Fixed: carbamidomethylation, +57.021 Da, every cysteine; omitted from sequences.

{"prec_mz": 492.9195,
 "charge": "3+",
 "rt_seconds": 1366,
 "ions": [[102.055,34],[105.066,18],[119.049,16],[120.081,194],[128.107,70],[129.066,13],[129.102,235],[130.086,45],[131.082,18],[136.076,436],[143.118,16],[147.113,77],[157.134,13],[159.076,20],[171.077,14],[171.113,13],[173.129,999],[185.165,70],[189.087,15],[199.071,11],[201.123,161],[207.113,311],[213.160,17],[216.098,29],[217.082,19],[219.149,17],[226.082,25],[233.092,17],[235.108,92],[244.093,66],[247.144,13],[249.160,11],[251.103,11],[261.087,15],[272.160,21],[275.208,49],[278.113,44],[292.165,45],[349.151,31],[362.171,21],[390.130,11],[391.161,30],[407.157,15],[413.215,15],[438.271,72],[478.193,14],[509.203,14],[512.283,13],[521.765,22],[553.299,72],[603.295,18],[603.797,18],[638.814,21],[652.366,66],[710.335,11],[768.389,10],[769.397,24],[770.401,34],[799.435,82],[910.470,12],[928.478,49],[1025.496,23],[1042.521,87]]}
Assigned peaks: 147.11: y1 +K | 275.21: y2 +K | 438.27: y3 +Y | 553.30: y4 +D | 652.37: y5 +V | 799.44: y6 +F | 928.48: y7 +E | 1042.52: y8 +N | 521.77: y8++ | 603.30: y9++ +Y | 638.81: y10++ +A | 201.12: b2 +SI | 272.16: b3 +A | 129.10: y1-H2O | 130.09: y1-NH3 | 910.47: y7-H2O | 1025.50: y8-NH3 | 173.13: a2 | 207.11: internal AY-CO | 216.10: internal NE-CO | 219.15: internal FV-CO | 226.08: internal NE-H2O | 235.11: internal AY | 244.09: internal NE | 247.14: internal FV | 278.11: internal YN | 292.17: internal YK | 349.15: internal AYN | 362.17: internal FVD | 391.16: internal NEF | 407.16: internal YNE | 478.19: internal AYNE | 102.06: E immonium | 120.08: F immonium | 136.08: Y immonium | 603.80: y9++ isotope
Suggested sequence: SIAYNEFVDYKK (99%)
Mods: none | Theoretical neutral mass: 1475.7296 Da | Error: +4.8 ppm | Matched intensity: 87% | Source protein: Homoserine dehydrogenase (Cthe_1376, A3DF79) | Protein positions: 206-217 | Peptide ends: one end was not made by the enzyme | Residues whose order the peaks leave open: S1-I2

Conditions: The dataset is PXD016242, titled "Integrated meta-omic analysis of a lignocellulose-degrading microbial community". Sample details: organism: SEM1b microbial consortium (Ruminiclostridium thermocellum, Coprothermobacter proteolyticus, Methanothermobacter thermautotrophicus and others); material: cells from culture; medium: spruce cellulose medium; time: 38 h. Digestion was done with trypsin. Fragment spectra were generated by HCD and measured on Q Exactive.